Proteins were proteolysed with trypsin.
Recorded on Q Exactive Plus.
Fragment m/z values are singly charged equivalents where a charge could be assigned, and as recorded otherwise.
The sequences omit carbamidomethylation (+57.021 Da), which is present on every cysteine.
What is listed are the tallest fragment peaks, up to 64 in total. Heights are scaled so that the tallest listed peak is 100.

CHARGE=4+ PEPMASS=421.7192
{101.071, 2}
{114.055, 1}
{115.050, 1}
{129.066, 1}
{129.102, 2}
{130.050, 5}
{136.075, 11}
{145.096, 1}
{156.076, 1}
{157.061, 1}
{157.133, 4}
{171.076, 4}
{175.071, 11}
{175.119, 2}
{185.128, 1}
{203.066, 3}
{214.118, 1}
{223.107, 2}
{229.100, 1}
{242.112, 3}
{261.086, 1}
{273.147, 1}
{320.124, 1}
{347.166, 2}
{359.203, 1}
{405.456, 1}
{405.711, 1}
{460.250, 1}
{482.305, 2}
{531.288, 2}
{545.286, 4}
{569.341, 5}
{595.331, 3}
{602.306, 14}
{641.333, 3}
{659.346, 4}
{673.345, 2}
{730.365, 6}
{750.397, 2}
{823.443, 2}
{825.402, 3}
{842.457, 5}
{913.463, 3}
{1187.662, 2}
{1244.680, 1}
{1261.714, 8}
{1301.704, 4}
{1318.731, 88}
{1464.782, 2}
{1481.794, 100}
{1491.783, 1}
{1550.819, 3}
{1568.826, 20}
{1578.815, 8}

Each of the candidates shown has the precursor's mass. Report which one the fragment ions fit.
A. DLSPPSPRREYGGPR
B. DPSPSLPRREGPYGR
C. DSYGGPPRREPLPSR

The answer is C, DSYGGPPRREPLPSR. In terms of matched b and y ions, the counts are 2 for A, 2 for B and 8 for C.

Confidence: 99%
Annotated peaks:
ion	m/z
y1	175.119
y3	359.203
y5	569.341
y11	1261.714
y12	1318.731
y13	1481.794
y14	1568.826
b2	203.066
y10-17	1187.662
y11-17	1244.680
y12-17	1301.704
y14-18	1550.819
a2	175.071
int. GG	115.050
imm. Y	136.075